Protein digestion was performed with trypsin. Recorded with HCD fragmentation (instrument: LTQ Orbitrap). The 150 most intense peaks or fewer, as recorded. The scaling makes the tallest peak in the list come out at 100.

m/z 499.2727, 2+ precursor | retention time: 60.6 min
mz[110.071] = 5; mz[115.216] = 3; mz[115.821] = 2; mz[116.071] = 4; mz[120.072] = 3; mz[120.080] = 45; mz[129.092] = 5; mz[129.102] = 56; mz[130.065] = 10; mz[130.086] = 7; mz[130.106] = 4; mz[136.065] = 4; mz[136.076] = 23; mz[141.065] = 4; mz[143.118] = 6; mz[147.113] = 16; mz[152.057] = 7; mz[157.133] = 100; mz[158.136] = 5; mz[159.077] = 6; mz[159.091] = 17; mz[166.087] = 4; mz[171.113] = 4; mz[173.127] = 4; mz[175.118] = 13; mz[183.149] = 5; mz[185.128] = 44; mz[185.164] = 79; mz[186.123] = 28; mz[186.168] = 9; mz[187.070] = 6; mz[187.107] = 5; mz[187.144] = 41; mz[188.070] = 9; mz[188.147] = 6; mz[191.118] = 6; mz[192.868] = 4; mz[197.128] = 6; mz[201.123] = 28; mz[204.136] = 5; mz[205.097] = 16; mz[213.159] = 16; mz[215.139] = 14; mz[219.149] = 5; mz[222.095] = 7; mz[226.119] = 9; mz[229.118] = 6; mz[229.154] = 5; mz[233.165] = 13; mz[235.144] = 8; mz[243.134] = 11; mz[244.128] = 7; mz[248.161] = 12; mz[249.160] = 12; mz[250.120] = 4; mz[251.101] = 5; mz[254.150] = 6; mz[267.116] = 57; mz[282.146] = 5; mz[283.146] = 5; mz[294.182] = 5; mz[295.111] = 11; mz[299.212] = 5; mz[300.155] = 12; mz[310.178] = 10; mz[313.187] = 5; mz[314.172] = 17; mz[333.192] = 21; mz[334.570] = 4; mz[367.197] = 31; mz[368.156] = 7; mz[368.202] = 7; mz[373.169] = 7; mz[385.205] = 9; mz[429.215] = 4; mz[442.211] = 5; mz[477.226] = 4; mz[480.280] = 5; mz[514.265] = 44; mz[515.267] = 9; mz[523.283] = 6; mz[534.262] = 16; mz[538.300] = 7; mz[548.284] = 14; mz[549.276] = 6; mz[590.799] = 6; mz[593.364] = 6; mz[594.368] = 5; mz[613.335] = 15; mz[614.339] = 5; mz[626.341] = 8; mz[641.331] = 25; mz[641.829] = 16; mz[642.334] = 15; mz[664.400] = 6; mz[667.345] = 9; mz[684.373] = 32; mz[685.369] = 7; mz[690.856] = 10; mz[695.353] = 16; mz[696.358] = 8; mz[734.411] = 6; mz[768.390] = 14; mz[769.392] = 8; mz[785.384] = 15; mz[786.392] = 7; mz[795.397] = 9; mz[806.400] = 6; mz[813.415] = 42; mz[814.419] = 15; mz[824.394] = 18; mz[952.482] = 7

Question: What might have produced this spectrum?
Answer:
- ALEAVFGKY	99%

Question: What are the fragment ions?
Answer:
immonium F: 120.080
immonium Y: 136.076
a2: 157.133
a2 iso1: 158.136
b2: 185.128
internal EAV-H2O: 282.146
internal EAV: 300.155
y2: 310.178
b3: 314.172
internal FGK: 333.192
y3: 367.197
y3 iso1: 368.202
b4: 385.205
y4: 514.265
y4 iso1: 515.267
y5: 613.335
y5 iso1: 614.339
y6-NH3: 667.345
y6: 684.373
y7-H2O: 795.397
y7: 813.415
y7 iso1: 814.419

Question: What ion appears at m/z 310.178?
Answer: The signal at m/z 310.178 corresponds to y2, namely the last 2 residues (KY), charge 1+.

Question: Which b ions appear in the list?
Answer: b2, b3 and b4.

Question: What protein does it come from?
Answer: RNA-binding motif protein, X chromosome (RBMX, P38159), residues 23 to 31.